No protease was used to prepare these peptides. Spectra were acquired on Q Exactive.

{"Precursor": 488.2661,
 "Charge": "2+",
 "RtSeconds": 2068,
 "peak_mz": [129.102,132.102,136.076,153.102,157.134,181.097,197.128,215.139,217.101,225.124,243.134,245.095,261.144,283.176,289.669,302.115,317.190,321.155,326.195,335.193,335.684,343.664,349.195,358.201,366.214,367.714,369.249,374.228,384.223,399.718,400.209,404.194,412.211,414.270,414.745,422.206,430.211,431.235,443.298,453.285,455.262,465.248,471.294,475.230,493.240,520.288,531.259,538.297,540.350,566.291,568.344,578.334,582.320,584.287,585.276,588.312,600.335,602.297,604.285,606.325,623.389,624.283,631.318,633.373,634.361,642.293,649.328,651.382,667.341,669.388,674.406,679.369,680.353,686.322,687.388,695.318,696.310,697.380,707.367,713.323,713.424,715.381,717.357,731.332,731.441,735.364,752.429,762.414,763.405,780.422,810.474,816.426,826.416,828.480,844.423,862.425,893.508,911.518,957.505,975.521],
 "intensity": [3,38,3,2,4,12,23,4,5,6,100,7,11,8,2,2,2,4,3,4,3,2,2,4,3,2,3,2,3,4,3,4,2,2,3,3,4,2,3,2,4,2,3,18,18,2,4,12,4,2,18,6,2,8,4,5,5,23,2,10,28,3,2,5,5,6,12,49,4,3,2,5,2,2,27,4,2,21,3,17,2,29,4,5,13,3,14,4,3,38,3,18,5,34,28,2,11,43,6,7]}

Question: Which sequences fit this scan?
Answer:
* M(ox)PGKTAIEL, 0.99

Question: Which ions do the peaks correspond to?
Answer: y1 132.10 | b2-CH4SO 181.10 | a2 217.10 | y2-H2O 243.13 | b2 245.10 | y2 261.14 | internal PGK 283.18 | b3 302.12 | y7^2 366.21 | y3 374.23 | internal PGKT 384.22 | internal KTAI 414.27 | y8^2 414.75 | b4 430.21 | internal PGKTA 455.26 | b5 531.26 | b6-CH4SO 538.30 | internal PGKTAI 568.34 | b6-H2O 584.29 | b6 602.30 | b7-CH4SO 651.38 | y6 674.41 | a7 687.39 | y7-H2O 713.42 | b7 715.38 | b8-CH4SO 780.42 | y8-H2O 810.47 | a8 816.43 | b8-H2O 826.42 | y8 828.48 | b8 844.42 | precursor 975.52